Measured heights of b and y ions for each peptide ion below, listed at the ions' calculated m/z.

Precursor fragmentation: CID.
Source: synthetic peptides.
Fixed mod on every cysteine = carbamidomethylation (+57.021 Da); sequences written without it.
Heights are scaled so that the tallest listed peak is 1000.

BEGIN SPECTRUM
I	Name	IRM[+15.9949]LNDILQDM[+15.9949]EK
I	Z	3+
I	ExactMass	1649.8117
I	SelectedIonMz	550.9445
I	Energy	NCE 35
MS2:
209.118/15 = b3^2
212.099/16 = y3^2
270.192/29 = b2
276.155/27 = y2
333.642/95 = y5^2
380.195/193 = b6^2
390.184/362 = y6^2
417.228/30 = b3
423.191/604 = y3
436.737/974 = b7^2
446.726/49 = y7^2
493.279/915 = b8^2
504.239/119 = y8^2
530.312/158 = b4
538.218/274 = y4
561.261/74 = y9^2
614.821/98 = b10^2
617.803/53 = y10^2
644.355/67 = b5
666.276/807 = y5
688.339/79 = b11^2
691.321/24 = y11^2
752.860/106 = b12^2
759.382/303 = b6
769.371/46 = y12^2
779.360/1000 = y6
872.466/345 = b7
892.444/33 = y7
985.550/61 = b8
1007.471/28 = y8
1113.609/1 = b9
1375.671/1 = b11
END SPECTRUM

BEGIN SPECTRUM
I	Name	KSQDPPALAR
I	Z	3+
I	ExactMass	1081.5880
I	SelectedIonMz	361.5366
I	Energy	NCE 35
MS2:
175.119/253 = y1
180.124/93 = y3^2
216.134/20 = b2
230.114/36 = b4^2
246.156/272 = y2
264.169/508 = y5^2
278.640/445 = b5^2
312.695/1000 = y6^2
327.166/543 = b6^2
344.193/102 = b3
359.240/9 = y3
370.208/49 = y7^2
419.227/225 = b8^2
430.277/882 = y4
434.238/14 = y8^2
459.220/855 = b4
477.754/60 = y9^2
527.330/686 = y5
556.273/647 = b5
624.383/38 = y6
724.362/95 = b7
739.410/13 = y7
END SPECTRUM

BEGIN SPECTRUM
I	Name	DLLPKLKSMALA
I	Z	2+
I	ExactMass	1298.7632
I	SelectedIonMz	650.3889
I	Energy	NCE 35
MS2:
203.139/25 = y2
229.118/348 = b2
274.176/11 = y3
340.721/9 = b6^2
342.202/131 = b3
367.217/2 = y7^2
405.217/10 = y4
431.265/26 = y8^2
439.255/8 = b4
448.284/8 = b8^2
479.791/727 = y9^2
492.249/225 = y5
513.804/10 = b9^2
536.333/312 = y10^2
549.323/29 = b10^2
567.350/16 = b5
592.875/315 = y11^2
605.865/93 = b11^2
620.344/92 = y6
680.434/57 = b6
733.428/122 = y7
808.529/59 = b7
861.523/55 = y8
895.561/17 = b8
958.575/1000 = y9
1026.602/42 = b9
1071.659/28 = y10
1097.639/87 = b10
1210.723/3 = b11
END SPECTRUM

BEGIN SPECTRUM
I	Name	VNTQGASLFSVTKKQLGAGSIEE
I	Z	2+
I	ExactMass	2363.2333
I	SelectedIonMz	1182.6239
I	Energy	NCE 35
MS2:
390.187/22 = y3
443.225/24 = b4
477.219/33 = y4
500.246/23 = b5
534.241/29 = y5
571.283/54 = b6
580.320/12 = y11^2
605.278/86 = y6
658.315/29 = b7
662.299/283 = y7
667.359/12 = b13^2
680.378/16 = y13^2
731.407/13 = b14^2
771.400/64 = b8
775.383/243 = y8
795.436/48 = b15^2
797.428/12 = y15^2
851.978/83 = b16^2
880.489/71 = b17^2
897.486/137 = y17^2
903.442/217 = y9
916.007/302 = b18^2
918.468/115 = b9
933.004/108 = y18^2
944.518/97 = b19^2
961.515/438 = y19^2
988.034/153 = b20^2
1005.500/79 = b10
1025.544/164 = y20^2
1031.537/655 = y10
1044.576/376 = b21^2
1076.068/667 = y21^2
1104.568/104 = b11
1109.097/893 = b22^2
1133.090/111 = y22^2
1159.632/263 = y11
1205.616/87 = b12
1260.679/843 = y12
1333.711/84 = b13
1359.748/277 = y13
1446.780/1000 = y14
1461.806/475 = b14
1589.865/296 = b15
1593.848/587 = y15
1702.949/641 = b16
1706.932/179 = y16
1759.970/172 = b17
1793.964/214 = y17
1831.007/93 = b18
1865.001/36 = y18
1888.029/21 = b19
1922.023/131 = y19
1975.061/4 = b20
END SPECTRUM

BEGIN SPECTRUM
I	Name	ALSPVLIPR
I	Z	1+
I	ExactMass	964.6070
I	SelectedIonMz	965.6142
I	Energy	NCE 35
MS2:
272.160/98 = b3
272.172/98 = y2
369.213/64 = b4
385.256/216 = y3
468.282/422 = b5
498.340/287 = y4
581.366/987 = b6
597.408/8 = y5
694.450/1000 = b7
694.461/1000 = y6
781.493/114 = y7
791.503/19 = b8
894.577/14 = y8
END SPECTRUM

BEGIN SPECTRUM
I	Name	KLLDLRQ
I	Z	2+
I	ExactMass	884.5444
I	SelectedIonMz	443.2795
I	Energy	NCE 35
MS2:
147.076/260 = y1
242.186/142 = b2
266.148/12 = y4^2
292.194/6 = b5^2
303.178/53 = y2
322.690/24 = y5^2
355.270/105 = b3
370.245/191 = b6^2
379.232/167 = y6^2
416.262/1000 = y3
470.297/450 = b4
531.289/305 = y4
583.381/75 = b5
644.373/980 = y5
739.482/649 = b6
757.457/869 = y6
END SPECTRUM

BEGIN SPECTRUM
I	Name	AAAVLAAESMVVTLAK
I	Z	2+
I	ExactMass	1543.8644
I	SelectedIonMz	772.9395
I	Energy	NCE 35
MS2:
218.150/15 = y2
313.187/143 = b4
331.234/216 = y3
424.749/19 = y8^2
426.271/282 = b5
432.282/1000 = y4
489.270/4 = y9^2
497.308/435 = b6
531.350/469 = y5
560.308/33 = y11^2
568.345/375 = b7
616.850/15 = y12^2
630.419/460 = y6
697.388/563 = b8
701.902/42 = y14^2
737.421/19 = y15^2
761.459/583 = y7
784.420/132 = b9
848.491/780 = y8
915.460/134 = b10
977.534/881 = y9
1014.529/456 = b11
1048.571/896 = y10
1113.597/783 = b12
1119.608/721 = y11
1214.645/234 = b13
1232.692/412 = y12
1327.729/53 = b14
1331.760/16 = y13
1398.766/239 = b15
1402.797/3 = y14
END SPECTRUM

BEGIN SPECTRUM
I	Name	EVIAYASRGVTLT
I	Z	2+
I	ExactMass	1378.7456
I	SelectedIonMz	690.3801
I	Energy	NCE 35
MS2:
229.118/10 = b2
233.150/38 = y2
334.197/194 = y3
342.202/18 = b3
367.214/2 = y7^2
413.239/24 = b4
433.266/8 = y4
445.740/3 = b8^2
474.251/6 = b9^2
484.264/6 = y9^2
490.287/43 = y5
519.783/5 = y10^2
523.785/82 = b10^2
574.309/254 = b11^2
576.303/68 = b5
576.325/68 = y11^2
630.851/205 = b12^2
646.388/59 = y6
647.340/56 = b6
733.420/66 = y7
734.372/38 = b7
804.457/83 = y8
890.473/141 = b8
947.495/37 = b9
967.521/59 = y9
1038.558/50 = y10
1046.563/1000 = b10
1147.611/198 = b11
1151.642/20 = y11
1250.710/1 = y12
1260.695/6 = b12
END SPECTRUM

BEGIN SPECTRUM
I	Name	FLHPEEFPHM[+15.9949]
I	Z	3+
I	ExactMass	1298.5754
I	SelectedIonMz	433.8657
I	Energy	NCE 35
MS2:
166.053/109 = y1
200.586/59 = y3^2
248.139/2 = b4^2
261.160/64 = b2
274.120/116 = y4^2
303.112/135 = y2
312.661/216 = b5^2
377.182/333 = b6^2
398.219/630 = b3
400.165/989 = y3
450.716/186 = b7^2
451.689/1000 = y7^2
495.271/9 = b4
499.243/28 = b8^2
520.219/726 = y8^2
547.233/208 = y4
567.772/330 = b9^2
576.761/645 = y9^2
624.314/79 = b5
676.276/147 = y5
753.357/374 = b6
805.319/24 = y6
900.425/43 = b7
902.371/188 = y7
997.478/10 = b8
END SPECTRUM

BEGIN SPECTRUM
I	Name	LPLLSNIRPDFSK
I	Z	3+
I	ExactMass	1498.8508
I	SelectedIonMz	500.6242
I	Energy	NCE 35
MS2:
147.113/2 = y1
211.144/68 = b2
234.145/2 = y2
248.624/1 = y4^2
324.228/28 = b3
375.201/1 = y6^2
381.213/63 = y3
431.743/9 = y7^2
437.312/17 = b4
454.290/12 = b8^2
488.764/15 = y8^2
496.240/1 = y4
524.344/3 = b5
532.280/203 = y9^2
560.330/87 = b10^2
588.822/326 = y10^2
593.293/12 = y5
633.864/6 = b11^2
638.387/3 = b6
645.364/1000 = y11^2
677.380/32 = b12^2
693.891/643 = y12^2
749.394/2 = y6
751.471/2 = b7
862.478/1 = y7
907.572/1 = b8
976.521/1 = y8
1063.553/2 = y9
1176.637/1 = y10
END SPECTRUM

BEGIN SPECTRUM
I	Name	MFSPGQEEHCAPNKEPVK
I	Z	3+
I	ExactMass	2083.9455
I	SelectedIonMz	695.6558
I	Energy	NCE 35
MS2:
246.181/4 = y2
279.116/83 = b2
343.234/21 = y3
366.148/85 = b3
406.237/6 = y7^2
463.201/10 = b4
472.277/10 = y4
520.222/4 = b5
521.771/20 = y9^2
590.301/95 = y10^2
600.372/23 = y5
602.232/39 = b10^2
637.750/42 = b11^2
648.281/37 = b6
654.822/55 = y11^2
686.276/628 = b12^2
714.414/18 = y6
719.343/56 = y12^2
743.298/24 = b13^2
777.324/6 = b7
783.372/97 = y13^2
807.345/24 = b14^2
811.467/69 = y7
811.883/69 = y14^2
860.410/1000 = y15^2
871.867/33 = b15^2
882.504/19 = y8
903.926/1000 = y16^2
906.366/34 = b8
920.393/11 = b16^2
977.460/204 = y17^2
1042.535/7 = y9
1043.425/3 = b9
1179.594/73 = y10
1203.456/6 = b10
1274.493/1 = b11
1719.812/2 = y15
END SPECTRUM

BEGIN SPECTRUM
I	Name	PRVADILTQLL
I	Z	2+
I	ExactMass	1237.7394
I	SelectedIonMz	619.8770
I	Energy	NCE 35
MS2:
245.186/103 = y2
254.161/40 = b2
270.150/3 = b5^2
353.230/15 = b3
373.245/48 = y3
383.235/40 = b7^2
424.267/42 = b4
433.758/86 = b8^2
474.292/105 = y4
497.788/1000 = b9^2
539.294/181 = b5
554.330/979 = b10^2
571.351/11 = y10^2
587.376/71 = y5
652.378/253 = b6
700.460/39 = y6
765.462/423 = b7
815.487/8 = y7
866.509/168 = b8
886.524/3 = y8
985.593/5 = y9
994.568/476 = b9
1107.652/37 = b10
1141.694/3 = y10
END SPECTRUM

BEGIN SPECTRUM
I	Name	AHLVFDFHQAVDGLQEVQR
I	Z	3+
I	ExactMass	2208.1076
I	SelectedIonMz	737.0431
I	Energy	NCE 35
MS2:
209.103/33 = b2
211.132/3 = b4^2
266.148/2 = y4^2
284.666/9 = b5^2
303.178/28 = y2
322.187/189 = b3
330.177/4 = y5^2
342.179/13 = b6^2
386.719/21 = y6^2
402.246/57 = y3
415.230/65 = y7^2
421.256/82 = b4
472.743/15 = y8^2
484.243/48 = b8^2
522.278/13 = y9^2
531.289/98 = y4
548.272/249 = b9^2
568.324/72 = b5
583.791/296 = b10^2
621.826/32 = y11^2
633.325/222 = b11^2
659.347/154 = y5
683.351/438 = b6
690.838/226 = b12^2
719.349/404 = b13^2
763.889/516 = y13^2
772.431/97 = y6
775.891/201 = b14^2
821.403/88 = y14^2
829.453/256 = y7
830.420/148 = b7
839.920/101 = b15^2
894.937/279 = y15^2
904.442/108 = b16^2
944.471/825 = y16^2
944.480/825 = y8
953.976/76 = b17^2
967.478/48 = b8
1001.013/1000 = y17^2
1018.005/61 = b18^2
1043.548/106 = y9
1069.542/4 = y18^2
1095.537/47 = b9
1114.585/140 = y10
1166.574/3 = b10
1242.644/45 = y11
1265.643/8 = b11
1379.703/4 = y12
1380.670/5 = b12
1437.691/4 = b13
1550.775/3 = b14
1641.798/1 = y14
END SPECTRUM